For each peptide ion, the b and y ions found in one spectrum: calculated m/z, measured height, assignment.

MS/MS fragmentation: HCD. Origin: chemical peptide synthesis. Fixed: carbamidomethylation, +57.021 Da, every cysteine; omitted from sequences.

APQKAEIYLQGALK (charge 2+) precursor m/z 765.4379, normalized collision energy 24
147.113   0.150 (y1); 169.097   0.110 (b2); 260.197   0.190 (y2); 297.156   0.140 (b3);
331.234   0.040 (y3); 388.255   0.220 (y4); 425.251   0.410 (b4); 496.288   0.370 (b5);
516.314   0.130 (y5); 617.364   0.200 (y11^2); 625.330   0.240 (b6); 629.398   0.170 (y6);
635.843   0.170 (b12^2); 681.393   0.370 (y12^2); 692.385   0.040 (b13^2); 729.919   0.810 (y13^2);
738.414   0.350 (b7); 792.461   0.390 (y7); 901.478   0.190 (b8); 905.545   0.300 (y8);
1014.562   0.140 (b9); 1034.588   0.510 (y9); 1105.625   1.000 (y10); 1142.620   0.050 (b10);
1199.642   0.060 (b11); 1233.720   0.300 (y11); 1270.679   0.130 (b12); 1361.779   0.160 (y12);
1383.763   0.140 (b13)

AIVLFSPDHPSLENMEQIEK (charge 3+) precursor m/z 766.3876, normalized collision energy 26
147.113   0.032 (y1); 185.128   0.479 (b2); 276.155   0.032 (y2); 284.197   0.553 (b3);
389.239   0.011 (y3); 397.281   0.138 (b4); 517.298   0.043 (y4); 544.349   0.032 (b5);
646.341   0.043 (y5); 659.321   0.032 (y11^2); 727.851   0.085 (y12^2); 777.381   0.160 (y6);
785.364   0.011 (y13^2); 833.891   0.319 (y14^2); 877.407   0.532 (y15^2); 891.424   0.032 (y7);
950.941   1.000 (y16^2); 1007.483   0.638 (y17^2); 1057.017   0.532 (y18^2); 1220.583   0.011 (y10);
1317.635   0.149 (y11)

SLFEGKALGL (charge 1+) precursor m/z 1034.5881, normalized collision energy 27
348.192   0.140 (b3); 477.234   0.140 (b4); 501.340   0.100 (y5); 534.256   0.110 (b5);
558.361   0.230 (y6); 662.351   0.290 (b6); 687.404   0.100 (y7); 733.388   1.000 (b7);
834.472   0.080 (y8); 846.472   0.990 (b8); 903.493   0.260 (b9)

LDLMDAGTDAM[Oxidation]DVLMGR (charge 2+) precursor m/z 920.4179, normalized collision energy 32
175.119   0.134 (y1); 229.118   0.938 (b2); 232.140   0.598 (y2); 342.202   1.000 (b3);
363.181   0.443 (y3); 476.265   0.691 (y4); 575.333   0.464 (y5); 588.270   0.134 (b5);
690.360   0.299 (y6); 837.396   0.196 (y7); 908.433   0.361 (y8); 1023.460   0.381 (y9);
1124.507   0.289 (y10); 1181.529   0.948 (y11); 1252.566   0.619 (y12); 1367.593   0.639 (y13);
1498.633   0.165 (y14)

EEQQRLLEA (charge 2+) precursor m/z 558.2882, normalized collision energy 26
219.098   0.354 (y2); 259.092   0.177 (b2); 332.182   0.127 (y3); 336.159   0.051 (b5^2);
387.151   0.038 (b3); 392.701   0.190 (b6^2); 429.246   0.101 (y7^2); 445.266   0.025 (y4);
449.243   0.177 (b7^2); 493.767   0.025 (y8^2); 513.764   0.228 (b8^2); 601.367   0.266 (y5);
671.311   0.177 (b5); 729.425   0.342 (y6); 784.395   0.443 (b6); 857.484   0.481 (y7);
897.479   1.000 (b7); 986.527   0.025 (y8); 1026.521   0.076 (b8)

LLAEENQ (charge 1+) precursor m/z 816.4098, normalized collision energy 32
147.076   0.430 (y1); 227.175   0.970 (b2); 261.119   1.000 (y2); 298.213   0.660 (b3);
390.162   0.200 (y3); 427.255   0.440 (b4); 519.205   0.130 (y4); 556.298   0.240 (b5);
590.242   0.180 (y5); 670.341   0.130 (b6)

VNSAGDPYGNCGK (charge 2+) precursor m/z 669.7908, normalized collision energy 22
147.113   0.010 (y1); 204.134   0.050 (y2); 214.119   0.440 (b2); 301.151   0.210 (b3);
364.165   0.060 (y3); 372.188   0.110 (b4); 398.176   0.040 (y7^2); 429.209   0.040 (b5);
478.208   0.030 (y4); 484.201   0.020 (y9^2); 519.719   0.020 (y10^2); 535.229   0.180 (y5);
544.236   0.340 (b6); 563.235   0.290 (y11^2); 620.257   0.210 (y12^2); 698.293   0.040 (y6);
795.345   1.000 (y7); 804.352   0.060 (b8); 861.374   0.010 (b9); 910.372   0.140 (y8);
967.394   0.540 (y9); 975.417   0.020 (b10); 1038.431   0.210 (y10); 1125.463   0.450 (y11);
1135.447   0.020 (b11); 1239.506   0.020 (y12)

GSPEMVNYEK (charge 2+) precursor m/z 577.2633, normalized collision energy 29
145.061   0.040 (b2); 147.113   0.050 (y1); 276.155   0.020 (y2); 439.219   0.030 (y3);
505.237   1.000 (y8^2); 548.753   0.010 (y9^2); 553.262   0.080 (y4); 652.330   0.100 (y5);
783.371   0.300 (y6); 912.413   0.190 (y7); 1009.466   0.110 (y8)

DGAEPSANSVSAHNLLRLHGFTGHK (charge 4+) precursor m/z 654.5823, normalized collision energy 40
147.113   0.250 (y1); 173.056   1.000 (b2); 244.093   0.450 (b3); 284.172   0.130 (y2);
341.193   0.080 (y3); 373.135   0.060 (b4); 442.241   0.070 (y4); 589.309   0.040 (y5);
646.331   0.130 (y6); 696.897   0.050 (y12^2); 765.426   0.130 (y13^2); 783.390   0.060 (y7);
800.945   0.050 (y14^2); 844.461   0.250 (y15^2); 860.424   0.030 (b17^2); 893.995   0.060 (y16^2);
896.474   0.040 (y8); 937.511   0.110 (y17^2); 994.532   0.060 (y18^2); 1030.051   0.050 (y19^2);
1073.567   0.050 (y20^2); 1165.659   0.040 (y10)